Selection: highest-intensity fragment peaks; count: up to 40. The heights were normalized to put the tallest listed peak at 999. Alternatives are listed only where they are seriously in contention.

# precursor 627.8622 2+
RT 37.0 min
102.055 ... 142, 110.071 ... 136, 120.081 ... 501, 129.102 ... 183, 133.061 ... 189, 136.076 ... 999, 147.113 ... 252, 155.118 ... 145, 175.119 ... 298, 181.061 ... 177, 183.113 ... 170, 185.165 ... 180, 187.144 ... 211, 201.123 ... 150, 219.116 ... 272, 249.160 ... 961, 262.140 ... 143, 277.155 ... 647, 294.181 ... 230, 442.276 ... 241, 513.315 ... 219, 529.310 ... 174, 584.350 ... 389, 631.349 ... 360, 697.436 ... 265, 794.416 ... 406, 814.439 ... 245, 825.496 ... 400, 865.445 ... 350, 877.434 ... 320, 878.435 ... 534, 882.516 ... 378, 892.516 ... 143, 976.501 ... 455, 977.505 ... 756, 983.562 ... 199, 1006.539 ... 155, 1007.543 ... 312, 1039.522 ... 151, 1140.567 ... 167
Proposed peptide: LSATGGALAAPIGR (almost certain)
Protein match: Peptidoglycan D,D-transpeptidase PbpA (pbpA, P9WKD1)
Protein positions: 467-480
Peak identities:
- y9, 825.496
- y6, 584.350
- y10, 882.516
- y1, 175.119
- y7, 697.436
- y4, 442.276
- y5, 513.315
- y11, 983.562
- b2-H2O, 183.113
- b2, 201.123

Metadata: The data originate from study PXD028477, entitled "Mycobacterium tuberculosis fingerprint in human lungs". Species listed for the study: Homo sapiens and Mycobacterium tuberculosis H37Rv. Recorded for this sample: material: exhaled breath condensate; extract: total protein, trypsin digest. Digestion protease: trypsin. Instrument of acquisition: Q Exactive HF-X.